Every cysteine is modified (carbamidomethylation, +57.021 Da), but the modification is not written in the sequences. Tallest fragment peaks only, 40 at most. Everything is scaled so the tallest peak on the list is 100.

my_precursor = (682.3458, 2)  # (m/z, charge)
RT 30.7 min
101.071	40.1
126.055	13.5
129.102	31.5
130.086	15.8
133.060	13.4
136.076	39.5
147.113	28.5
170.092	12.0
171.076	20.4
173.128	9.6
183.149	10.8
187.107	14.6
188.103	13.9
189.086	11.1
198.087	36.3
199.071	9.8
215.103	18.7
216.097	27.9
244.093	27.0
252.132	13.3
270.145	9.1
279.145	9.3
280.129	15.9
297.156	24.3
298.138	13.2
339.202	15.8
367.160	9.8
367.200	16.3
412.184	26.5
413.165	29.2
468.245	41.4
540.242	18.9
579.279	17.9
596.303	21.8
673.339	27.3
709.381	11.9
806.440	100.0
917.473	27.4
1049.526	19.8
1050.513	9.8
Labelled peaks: 101.07: a1, 129.10: y1-H2O, 130.09: y1-NH3, 136.08: imm. Y, 147.11: y1, 187.11: internal SV, 188.10: a2, 198.09: b2-H2O, 199.07: b2-NH3, 215.10: internal VD, 216.10: b2, 244.09: internal DQ, 297.16: b3-H2O, 298.14: b3-NH3, 339.20: internal QPI, 367.20: y3, 412.18: b4-H2O, 413.17: b4-NH3, 468.25: y4, 540.24: b5-H2O, 579.28: y5-NH3, 596.30: y5, 673.34: precursor-H2O^2, 709.38: y6, 806.44: y7, 917.47: y8-NH3, 1049.53: y9
Best match: QSVDQPIQTGYK [very high, 99%]
PTMs: none
Theoretical neutral mass: 1362.6779 Da
Error: -0.7 ppm
Intensity explained: 82%
Cleavages seen: 8 of 11
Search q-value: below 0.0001
Precursor neutral mass: 1362.677 Da

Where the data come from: The proteins had been digested by trypsin. Data acquired on Q Exactive.